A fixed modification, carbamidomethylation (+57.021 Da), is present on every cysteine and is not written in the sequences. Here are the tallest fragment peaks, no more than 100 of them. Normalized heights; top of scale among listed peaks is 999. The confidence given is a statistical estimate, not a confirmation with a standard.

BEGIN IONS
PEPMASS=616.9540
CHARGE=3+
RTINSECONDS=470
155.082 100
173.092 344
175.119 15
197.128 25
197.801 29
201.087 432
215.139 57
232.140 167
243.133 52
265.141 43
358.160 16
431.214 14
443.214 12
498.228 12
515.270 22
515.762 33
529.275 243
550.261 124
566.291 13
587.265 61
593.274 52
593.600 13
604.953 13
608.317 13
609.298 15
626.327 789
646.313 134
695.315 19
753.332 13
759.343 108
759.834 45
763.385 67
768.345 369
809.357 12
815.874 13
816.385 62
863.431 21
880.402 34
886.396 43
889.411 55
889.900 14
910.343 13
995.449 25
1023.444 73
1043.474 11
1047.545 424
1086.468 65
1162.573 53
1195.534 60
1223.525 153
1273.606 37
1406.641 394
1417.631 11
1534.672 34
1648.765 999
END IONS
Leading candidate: AELEDEDQRHPPAEGR - 99%
Modifications: none
Formula: C75H117N25O30
Calculated monoisotopic mass: 1847.8398 Da
Explained intensity: 90%
Bond coverage: 13 of 15
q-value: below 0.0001
Source protein: TFIID subunit TAF5 NTD2 domain-containing protein (SMACR_04450, A0A8S8ZYJ8)
Order taken from the database: Q8-R9, A13-E14
Matched peaks: y(14) at 1648.765, y(6) at 626.327, b(2) at 201.087, y(9) at 1047.545, y(12) at 1406.641, y(13)++ at 768.345, a(2) at 173.092, y(5) at 529.275, y(2) at 232.140, b(10) at 1223.525, y(11)++ at 646.313, y(14)+++ at 550.261, y(13)-H2O++ at 759.343, y(7) at 763.385, b(9) at 1086.468, a(10) at 1195.534, int(EL-CO) at 215.139, y(15)++ at 889.411, y(10) at 1162.573, int(EL) at 243.133, y(15)+++ at 593.274, y(13)-NH3++ at 759.834, y(5)++ at 265.141, y(11)-H2O at 1273.606, y(15)-H2O++ at 880.402, y(9)-NH3++ at 515.762, y(9)-H2O++ at 515.270, y(12)-NH3++ at 695.315, int(LED) at 358.160, y(1) at 175.119, y(6)-NH3 at 609.298, y(14)-H2O++ at 815.874, y(6)-H2O at 608.317, b(14)++ at 809.357, b(4) at 443.214, b(12) at 1417.631

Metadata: The sample comes from Sordaria macrospora. Conditions of this sample: strain: R19027 (wild type); genotype: wild type; genome: PRJNA391581; material: mycelium; time: 7 days; medium: BMM liquid medium; method: trypsin digestion, pH 8. Proteins were proteolysed with trypsin.